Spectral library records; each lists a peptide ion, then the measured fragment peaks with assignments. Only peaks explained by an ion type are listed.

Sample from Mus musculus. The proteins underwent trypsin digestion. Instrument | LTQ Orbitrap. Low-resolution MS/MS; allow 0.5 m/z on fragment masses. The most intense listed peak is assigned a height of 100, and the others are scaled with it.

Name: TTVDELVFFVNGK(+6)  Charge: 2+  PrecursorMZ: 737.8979
324.34: 27 "y3"
423.34: 22 "y4"
570.43: 49 "y5"
659.41: 15 "b6"
717.31: 100 "y6"
729.06: 54 "p-H2O^2+"
758.38: 22 "b7"
816.57: 37 "y7"
887.48: 23 "b8-H2O"
905.44: 31 "b8"
929.55: 20 "y8"
1133.57: 23 "b10-H2O"
1151.48: 29 "b10"
1173.54: 25 "y10"
1248.60: 16 "b11-NH3"
How sure: 99%